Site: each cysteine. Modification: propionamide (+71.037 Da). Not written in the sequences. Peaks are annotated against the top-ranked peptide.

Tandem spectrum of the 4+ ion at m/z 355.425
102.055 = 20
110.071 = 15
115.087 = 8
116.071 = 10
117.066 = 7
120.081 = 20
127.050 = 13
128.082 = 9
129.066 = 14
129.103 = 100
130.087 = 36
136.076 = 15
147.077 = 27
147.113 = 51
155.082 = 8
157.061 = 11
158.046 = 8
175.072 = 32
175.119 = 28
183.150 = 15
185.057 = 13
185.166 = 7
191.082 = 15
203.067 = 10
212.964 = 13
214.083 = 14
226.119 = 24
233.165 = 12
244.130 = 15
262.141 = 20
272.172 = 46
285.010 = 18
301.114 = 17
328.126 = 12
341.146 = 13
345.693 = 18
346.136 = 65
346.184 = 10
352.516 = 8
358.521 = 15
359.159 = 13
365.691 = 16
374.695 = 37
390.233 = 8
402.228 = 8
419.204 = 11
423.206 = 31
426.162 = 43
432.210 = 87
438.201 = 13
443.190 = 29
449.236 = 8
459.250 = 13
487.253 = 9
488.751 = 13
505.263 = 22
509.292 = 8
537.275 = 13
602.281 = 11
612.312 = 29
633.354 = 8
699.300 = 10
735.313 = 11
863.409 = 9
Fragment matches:
y1+ +K 147.113
y2+ +D 262.141
y3+ +K 390.233
y4+ +D 505.263
y5+ +K 633.354
y6++ +D 374.695
y7+ +N(deam) 863.409
y7++ 432.210
y8++ +L 488.751
y9++ +P 537.275
y9+++ 358.521
b2+ +SS 175.072
b4+ +GN 346.136
b5+ +P 443.190
y1-H2O+ 129.103
y1-NH3+ 130.087
y2-H2O+ 244.130
y4-H2O+ 487.253
y6-H2O++ 365.691
y7-H2O++ 423.206
b2-H2O+ 157.061
b3-H2O+ 214.083
b4-H2O+ 328.126
b5-NH3+ 426.162
a2+ 147.077
N(deam)DK internal 359.159
First choice: SSGNPLN(deam)DKDKDK
Confidence: near certain
Formula: C57H95N17O25 | Monoisotopic mass: 1417.6685 Da | Intensity explained: 58% | Precursor neutral mass: 1417.671 Da | Order not fixed by the main ion series: G3-N4

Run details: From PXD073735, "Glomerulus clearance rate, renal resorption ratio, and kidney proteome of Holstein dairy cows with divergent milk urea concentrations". The biological source of the sample is Bos taurus. The sample: strain: German Holstein; material: kidney cortex and medulla; medium: total mixed ration, 15% crude protein. Enzymatic digestion was performed using trypsin. MS instrument: Q Exactive HF.